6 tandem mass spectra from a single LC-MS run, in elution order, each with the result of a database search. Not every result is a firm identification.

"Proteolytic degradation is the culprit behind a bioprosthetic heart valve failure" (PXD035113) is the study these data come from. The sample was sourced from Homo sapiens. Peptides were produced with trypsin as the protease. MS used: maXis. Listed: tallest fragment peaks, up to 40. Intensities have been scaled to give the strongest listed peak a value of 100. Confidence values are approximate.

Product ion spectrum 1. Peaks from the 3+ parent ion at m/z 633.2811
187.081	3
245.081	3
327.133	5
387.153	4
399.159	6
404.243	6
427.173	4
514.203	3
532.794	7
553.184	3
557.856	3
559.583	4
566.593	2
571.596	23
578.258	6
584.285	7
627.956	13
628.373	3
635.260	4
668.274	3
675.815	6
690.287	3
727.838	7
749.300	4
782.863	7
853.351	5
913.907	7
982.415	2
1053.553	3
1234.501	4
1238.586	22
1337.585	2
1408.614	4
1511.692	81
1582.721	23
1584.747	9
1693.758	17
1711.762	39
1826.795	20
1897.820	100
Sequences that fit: {"ADEAGSEADHEGTHSTKR": "fairly high"}
Mods: none
Species: Homo sapiens
Peptide ends: one end was not made by the enzyme
Order taken from the database: S6-E7, D9-R18
Ions assigned:
b(4)	387.15
y(10)++	584.29
y(12)-NH3++	675.82
y(13)++	727.84
y(15)-H2O++	782.86
b(17)-H2O++	853.35
y(17)++	913.91
y(11)	1238.59
y(14)	1511.69
y(15)	1582.72
y(16)-H2O	1693.76
y(16)	1711.76
y(17)	1826.80

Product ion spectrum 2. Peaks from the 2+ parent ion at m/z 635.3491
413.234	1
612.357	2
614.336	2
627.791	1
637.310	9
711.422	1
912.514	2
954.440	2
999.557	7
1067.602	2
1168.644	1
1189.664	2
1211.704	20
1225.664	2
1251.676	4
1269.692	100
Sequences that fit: {"TTLENVSPPRR": "fairly high"}
Mods: none
Species: Homo sapiens
Peptide ends: one end was not made by the enzyme
Order taken from the database: L3-E4, S7-R11
Ions assigned:
y(7)++	413.23
y(5)	612.36
y(6)	711.42
y(9)	1067.60
y(10)	1168.64
precursor	1269.69

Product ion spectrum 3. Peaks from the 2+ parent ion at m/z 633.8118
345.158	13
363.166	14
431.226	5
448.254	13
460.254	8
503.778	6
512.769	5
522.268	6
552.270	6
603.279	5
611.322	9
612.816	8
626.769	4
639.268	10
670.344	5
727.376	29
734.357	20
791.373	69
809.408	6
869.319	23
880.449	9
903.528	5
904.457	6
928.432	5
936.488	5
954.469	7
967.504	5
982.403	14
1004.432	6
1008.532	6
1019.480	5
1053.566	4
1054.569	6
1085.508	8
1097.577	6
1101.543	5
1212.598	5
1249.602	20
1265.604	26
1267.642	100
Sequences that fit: {"FTNIGPDTM[+15.9949]RV": "fairly high"}
Mods: oxidation on M9
Species: Homo sapiens
Peptide ends: one end was not made by the enzyme
Order taken from the database: F1-N3, P6-D7, T8-V11
Ions assigned:
b(3)-H2O	345.16
b(3)	363.17
y(4)	522.27
y(7)-CH4SO	727.38
y(6)	734.36
y(7)	791.37
y(8)	904.46
y(10)-H2O	1101.54

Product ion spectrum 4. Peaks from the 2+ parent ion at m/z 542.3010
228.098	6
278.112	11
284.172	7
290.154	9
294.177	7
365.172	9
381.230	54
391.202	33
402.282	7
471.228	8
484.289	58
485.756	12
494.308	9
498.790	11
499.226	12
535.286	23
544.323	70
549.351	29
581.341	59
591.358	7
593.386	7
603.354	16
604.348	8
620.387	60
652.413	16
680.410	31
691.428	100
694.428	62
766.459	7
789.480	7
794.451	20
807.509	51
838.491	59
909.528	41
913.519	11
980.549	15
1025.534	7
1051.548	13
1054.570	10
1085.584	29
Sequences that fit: {"SSAFAAFVKR": "high"}
Mods: none
Species: Homo sapiens
Peptide ends: one end was not made by the enzyme
Order taken from the database: V8-R10
Ions assigned:
b(3)-H2O	228.10
y(3)	402.28
y(9)++	498.79
y(4)	549.35
y(5)-NH3	603.35
y(5)	620.39
y(6)	691.43
y(7)	838.49
y(8)	909.53

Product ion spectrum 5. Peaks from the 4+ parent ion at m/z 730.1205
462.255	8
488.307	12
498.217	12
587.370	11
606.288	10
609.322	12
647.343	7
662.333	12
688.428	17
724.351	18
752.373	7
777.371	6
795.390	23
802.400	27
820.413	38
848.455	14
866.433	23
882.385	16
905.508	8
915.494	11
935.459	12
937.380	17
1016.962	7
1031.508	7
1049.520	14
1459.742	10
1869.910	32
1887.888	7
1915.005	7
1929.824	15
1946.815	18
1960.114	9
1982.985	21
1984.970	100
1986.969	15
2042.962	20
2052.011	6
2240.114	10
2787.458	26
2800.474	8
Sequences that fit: {"MSLHHLTIPYFRDEELSC[+57.0215]TVVELK": "fairly high"}
Mods: carbamidomethylation on C18
Species: Homo sapiens
Peptide ends: one end was not made by the enzyme
Order taken from the database: M1-H5, L6-T7, Y10-E15, V21-K24
Ions assigned:
y(4)	488.31
y(5)	587.37
b(5)	606.29
y(16)+++	662.33
y(6)	688.43
b(7)-H2O	802.40
b(7)	820.41
y(7)	848.46
b(8)-H2O	915.49
b(15)++	935.46
y(17)++	1049.52
b(15)	1869.91
y(15)	1887.89
b(16)	1982.99
y(16)	1984.97
b(17)-H2O	2052.01

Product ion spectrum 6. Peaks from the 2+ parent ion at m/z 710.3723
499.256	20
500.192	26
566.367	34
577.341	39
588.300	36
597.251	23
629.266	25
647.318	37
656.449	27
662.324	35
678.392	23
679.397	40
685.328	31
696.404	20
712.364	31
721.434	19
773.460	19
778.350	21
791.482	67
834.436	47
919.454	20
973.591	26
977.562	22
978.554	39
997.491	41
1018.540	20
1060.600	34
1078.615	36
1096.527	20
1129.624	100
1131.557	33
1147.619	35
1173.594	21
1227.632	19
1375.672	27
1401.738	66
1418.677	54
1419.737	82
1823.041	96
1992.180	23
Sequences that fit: {"GGSAS[-18.0106]TWLTAFALR": "very low", "GGSAST[-18.0106]WLTAFALR": "very low"}
Ions assigned for the leading candidate:
y(5)	577.34
b(7)	629.27
y(6)	678.39
y(7)-H2O	773.46
y(7)	791.48
y(8)	977.56
y(9)-H2O	1060.60
y(9)	1078.62
y(10)-H2O	1129.62
y(10)	1147.62
b(13)-H2O	1227.63
precursor	1419.74